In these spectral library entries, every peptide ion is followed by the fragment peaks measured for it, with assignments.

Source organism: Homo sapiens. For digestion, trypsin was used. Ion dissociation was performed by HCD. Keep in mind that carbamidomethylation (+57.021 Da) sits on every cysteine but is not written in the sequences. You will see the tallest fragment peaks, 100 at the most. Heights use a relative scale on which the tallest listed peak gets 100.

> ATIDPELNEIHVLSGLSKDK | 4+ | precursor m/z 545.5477
100.076	38	?
101.071	12	?
102.055	42	imm. E
104.053	21	?
110.061	16	?
110.072	77	imm. H
120.081	50	?
127.087	16	?
129.103	89	y1-H2O
130.065	21	?
130.087	13	y1-NH3
133.128	19	?
136.076	99	?
137.117	44	?
143.118	11	?
145.097	64	a2
147.112	22	y1
155.082	15	b2-H2O
157.134	18	?
159.092	16	?
173.092	65	b2
173.128	23	?
175.119	13	?
183.113	14	?
185.092	30	?
185.128	18	?
185.166	16	?
187.144	54	?
197.129	12	?
199.108	28	?
199.181	28	?
201.124	40	?
213.087	21	?
215.139	22	?
226.119	12	?
227.103	37	?
227.175	12	?
229.119	35	?
229.154	19	?
239.114	13	?
244.166	38	?
249.160	21	?
262.139	16	y2
267.109	16	?
268.166	32	b3-H2O
330.168	14	int TID
342.130	27	int DPE
355.199	15	?
357.182	21	?
366.177	20	?
370.178	40	?
374.214	13	?
401.203	15	b4
404.725	32	?
417.212	38	?
418.257	12	?
445.497	23	?
445.746	24	?
466.746	19	?
470.269	19	?
474.726	12	?
477.267	13	y4
479.262	12	int EIHV
483.262	15	?
507.296	12	?
510.266	30	?
542.317	19	y10++
579.324	17	?
586.309	13	?
587.990	14	?
588.316	11	?
593.660	100	y16+++
598.852	13	y11++
599.354	16	y11++ 13C
604.350	14	?
609.337	41	?
631.998	15	y17+++
632.336	22	y17+++ 13C
647.364	16	?
647.849	32	?
704.397	21	?
711.395	16	y13-H2O++
720.395	42	y13++
722.425	35	?
734.403	46	y7
776.939	48	y14++
808.443	18	?
813.508	21	?
814.490	12	?
832.445	27	y15-H2O++
833.436	17	?
841.464	30	y15++
841.962	36	y15++ 13C
847.487	42	y8
848.468	29	?
849.446	12	?
889.984	30	y16++
946.556	28	y9
947.997	15	?
1083.615	18	y10
ID confidence: 99%

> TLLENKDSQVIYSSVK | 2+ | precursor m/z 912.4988
129.105	38	y1-H2O
130.089	11	y1-NH3
136.078	13	imm. Y
136.267	6	?
147.115	20	y1
187.146	83	a2
215.143	100	b2
219.066	8	?
232.388	7	?
243.135	8	int LE
246.184	17	y2
256.364	9	?
328.229	22	b3
333.217	19	y3
344.186	9	?
380.298	10	?
420.249	66	y4
457.271	13	b4
583.318	78	y5
684.375	13	y12++
696.402	44	y6
805.433	15	y14++
1010.560	50	y9
1042.478	13	?
1125.594	83	y10
1128.593	15	b10
1253.699	22	y11
1255.686	16	?
1264.695	12	?
1367.747	21	y12
1496.776	17	y13
ID confidence: 99%

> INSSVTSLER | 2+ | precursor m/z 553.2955
101.071	5	?
102.055	2	imm. E
110.072	28	?
120.081	5	?
128.082	2	?
129.066	13	?
129.103	6	?
136.076	11	?
141.103	4	?
146.092	2	?
159.077	4	?
174.088	2	int NS-CO
175.119	22	y1
183.113	13	int VT-H2O
183.150	2	?
185.165	2	?
200.140	8	a2
201.124	2	int VT
202.083	7	int NS
211.108	17	b2-NH3
211.119	2	?
211.195	14	?
212.103	7	?
223.071	2	?
223.156	2	?
228.134	36	b2
239.114	5	?
240.098	20	?
256.129	2	?
269.107	4	?
271.104	5	?
272.172	5	?
297.156	6	b3-H2O
298.139	2	b3-NH3
304.161	5	y2
315.166	8	b3
323.136	4	?
339.167	4	?
341.147	5	?
352.163	2	?
353.146	2	?
357.177	6	?
366.177	2	?
367.160	6	?
370.172	2	?
380.156	2	?
384.189	5	b4-H2O
385.172	4	b4-NH3
417.245	4	y3
439.587	6	?
439.920	5	?
454.204	7	?
467.267	2	?
470.723	2	?
473.270	6	?
473.604	4	?
473.936	2	?
487.749	9	y9-H2O++
496.731	6	?
504.278	16	y4
508.950	4	?
509.283	2	?
510.728	6	?
515.332	6	?
535.776	4	?
537.807	5	?
541.290	2	?
544.264	4	?
544.783	4	precursor-NH3++
546.971	4	?
547.296	5	?
547.631	2	?
576.353	2	?
593.341	2	?
601.855	7	?
605.326	68	y5
621.371	2	?
630.364	15	?
643.869	2	?
644.365	2	?
646.387	6	?
649.881	5	?
658.876	24	?
690.334	6	?
700.407	2	?
704.395	33	y6
709.403	9	?
739.343	2	?
775.447	4	?
791.427	35	y7
836.422	2	?
845.483	2	?
846.488	5	?
860.447	7	y8-H2O
878.459	100	y8
883.389	12	?
974.485	5	y9-H2O
975.478	9	y9-NH3
992.502	42	y9
1003.471	2	?
ID confidence: 99%